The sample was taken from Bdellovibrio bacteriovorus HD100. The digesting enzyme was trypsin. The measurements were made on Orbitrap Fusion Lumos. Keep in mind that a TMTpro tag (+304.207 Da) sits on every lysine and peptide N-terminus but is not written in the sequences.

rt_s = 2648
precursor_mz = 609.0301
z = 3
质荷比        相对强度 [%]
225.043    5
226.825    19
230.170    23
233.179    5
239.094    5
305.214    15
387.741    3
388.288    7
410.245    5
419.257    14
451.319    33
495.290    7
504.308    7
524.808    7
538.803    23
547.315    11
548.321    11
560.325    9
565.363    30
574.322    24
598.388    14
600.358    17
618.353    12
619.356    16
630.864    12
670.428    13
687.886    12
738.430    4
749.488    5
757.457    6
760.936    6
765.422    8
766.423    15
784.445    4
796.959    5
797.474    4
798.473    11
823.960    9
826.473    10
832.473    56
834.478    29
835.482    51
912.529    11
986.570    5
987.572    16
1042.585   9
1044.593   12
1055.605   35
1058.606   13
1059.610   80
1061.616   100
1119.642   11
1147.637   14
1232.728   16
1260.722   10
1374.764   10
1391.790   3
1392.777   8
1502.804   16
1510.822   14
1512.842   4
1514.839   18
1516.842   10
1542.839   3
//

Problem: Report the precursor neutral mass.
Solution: Taking the proton mass 1.00728 off the m/z and then multiplying by 3 gives 1824.068 Da.

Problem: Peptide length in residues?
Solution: Residue count: 11.

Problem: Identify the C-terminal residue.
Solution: Residue: lysine (K).

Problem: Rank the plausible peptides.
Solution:
- IRAESQSAINK - almost certain

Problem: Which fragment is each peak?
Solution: tag ion (305.214) | b4 2+ (387.741) | y5-NH3 2+ (410.245) | y1 (451.319) | b6 2+ (495.290) | b7 2+ (538.803) | y2 (565.363) | b8 2+ (574.322) | b9 2+ (630.864) | b10 2+ (687.886) | y4 (749.488) | b4-NH3 (757.457) | a8 (1119.642) | b8 (1147.637) | a9 (1232.728) | b9 (1260.722) | b10 (1374.764)

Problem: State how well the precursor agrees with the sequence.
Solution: Using the theoretical m/z of 609.0311, one obtains an error of -1.6 ppm.

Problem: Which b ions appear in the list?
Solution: b4, b6, b7, b8, b9 and b10.

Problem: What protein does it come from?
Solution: Uncharacterized protein (Bd2697, Q6MJS2), residues 73 to 83.

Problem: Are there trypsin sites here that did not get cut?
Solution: The enzyme failed to cut after R2, giving a count of 1.